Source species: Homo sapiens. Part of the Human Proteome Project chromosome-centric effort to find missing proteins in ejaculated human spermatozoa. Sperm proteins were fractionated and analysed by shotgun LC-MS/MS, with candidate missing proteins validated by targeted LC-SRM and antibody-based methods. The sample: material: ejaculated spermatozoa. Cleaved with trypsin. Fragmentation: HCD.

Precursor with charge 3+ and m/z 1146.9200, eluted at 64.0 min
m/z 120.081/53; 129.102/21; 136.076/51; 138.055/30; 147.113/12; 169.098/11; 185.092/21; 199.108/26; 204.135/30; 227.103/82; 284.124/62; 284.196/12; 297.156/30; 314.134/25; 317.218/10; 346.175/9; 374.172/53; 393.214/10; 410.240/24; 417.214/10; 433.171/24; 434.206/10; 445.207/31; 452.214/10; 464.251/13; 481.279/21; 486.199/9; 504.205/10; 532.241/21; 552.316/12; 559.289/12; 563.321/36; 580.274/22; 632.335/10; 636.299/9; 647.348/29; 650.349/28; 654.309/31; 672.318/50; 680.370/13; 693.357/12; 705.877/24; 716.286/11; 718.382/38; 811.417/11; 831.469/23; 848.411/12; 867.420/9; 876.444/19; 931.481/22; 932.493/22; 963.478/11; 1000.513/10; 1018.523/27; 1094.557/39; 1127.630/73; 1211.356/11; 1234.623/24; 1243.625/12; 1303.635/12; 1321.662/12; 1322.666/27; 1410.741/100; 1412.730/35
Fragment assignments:
mz,ion
120.081,imm F
129.102,y1-H2O+
136.076,imm Y
147.113,y1+
185.092,b2-H2O+
204.135,y2+
284.124,int PAD
297.156,int PAQ
314.134,int SPE
317.218,y3+
374.172,int PEF
393.214,int PPPT
410.240,int PAQL
445.207,int PEFA
452.214,int PADPA
464.251,int PPPTA
481.279,int PAQLA
552.316,int PAQLAA
559.289,y5-NH3+
563.321,int PPPTAV
580.274,int PADPAQ
647.348,y6+
654.309,b7-H2O+
672.318,b7+
705.877,y14++
718.382,y7+
831.469,y8+
848.411,b9-H2O+
963.478,b10+
1127.630,y11+
1234.623,b13+
1303.635,b14-H2O+
1321.662,b14+
1322.666,b14+ 13C
1410.741,y14+
Possible identities:
1. TTTPPSSPPPTAVSPEFAYVPADPAQLAAQMLGK at M+1 [90%]
Modifications: none
Share of listed intensity explained: 65%
From protein: Calcium-binding tyrosine phosphorylation-regulated protein (CABYR, O75952)
Residues: 149-182
Measured neutral mass: 3437.738 Da (M+1 peak)
Residues the ladder does not order: T1-S7, T11-V13, P15-V20, P21-D23, P24-Q26, A29-M31